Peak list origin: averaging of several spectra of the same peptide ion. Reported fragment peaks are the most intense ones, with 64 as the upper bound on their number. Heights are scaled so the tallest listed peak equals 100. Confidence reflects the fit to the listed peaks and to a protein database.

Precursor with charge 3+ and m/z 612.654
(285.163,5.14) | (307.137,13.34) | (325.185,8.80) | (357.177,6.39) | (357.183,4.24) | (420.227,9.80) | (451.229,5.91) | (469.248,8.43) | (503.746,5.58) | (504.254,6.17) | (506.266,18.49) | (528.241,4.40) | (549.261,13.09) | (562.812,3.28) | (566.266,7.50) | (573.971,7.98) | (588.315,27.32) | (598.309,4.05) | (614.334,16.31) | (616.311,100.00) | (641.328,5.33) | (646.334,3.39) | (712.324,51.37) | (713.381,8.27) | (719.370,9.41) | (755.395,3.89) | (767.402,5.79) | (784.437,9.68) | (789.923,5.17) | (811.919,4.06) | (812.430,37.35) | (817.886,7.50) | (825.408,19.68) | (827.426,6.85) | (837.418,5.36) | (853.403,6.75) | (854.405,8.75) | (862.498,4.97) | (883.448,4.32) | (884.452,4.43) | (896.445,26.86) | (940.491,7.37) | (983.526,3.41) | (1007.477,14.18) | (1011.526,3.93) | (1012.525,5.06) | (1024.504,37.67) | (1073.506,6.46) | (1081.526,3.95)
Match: RQPSFPVQALYELC[+57.0215]K
Match confidence: confident
Next best: none
Modifications: carbamidomethylation on C14
Elemental formula: C83H130N22O23S
Fragment annotation:
(285.163,5.14) b_2 | (307.137,13.34) y_2 | (325.185,8.80) internal-PVQ | (357.177,6.39) unknown | (357.183,4.24) b_6(2+) | (420.227,9.80) y_3 | (451.229,5.91) b_4-H2O | (469.248,8.43) b_4 | (503.746,5.58) y_8-H2O(2+) | (504.254,6.17) y_8-H2O(2+)+i | (506.266,18.49) b_9(2+) | (528.241,4.40) unknown | (549.261,13.09) y_4 | (562.812,3.28) b_10(2+) | (566.266,7.50) unknown | (573.971,7.98) unknown | (588.315,27.32) a_5 | (598.309,4.05) b_5-H2O | (614.334,16.31) unknown | (616.311,100.00) b_5 | (641.328,5.33) unknown | (646.334,3.39) unknown | (712.324,51.37) y_5 | (713.381,8.27) unknown | (719.370,9.41) unknown | (755.395,3.89) unknown | (767.402,5.79) unknown | (784.437,9.68) a_7 | (789.923,5.17) unknown | (811.919,4.06) unknown | (812.430,37.35) b_7 | (817.886,7.50) unknown | (825.408,19.68) y_6 | (827.426,6.85) unknown | (837.418,5.36) unknown | (853.403,6.75) unknown | (854.405,8.75) unknown | (862.498,4.97) unknown | (883.448,4.32) unknown | (884.452,4.43) unknown | (896.445,26.86) y_7 | (940.491,7.37) b_8 | (983.526,3.41) a_9 | (1007.477,14.18) y_8-NH3 | (1011.526,3.93) b_9 | (1012.525,5.06) unknown | (1024.504,37.67) y_8 | (1073.506,6.46) unknown | (1081.526,3.95) unknown

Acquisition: The sample was obtained from Zea mays. Fragmentation was carried out by CID.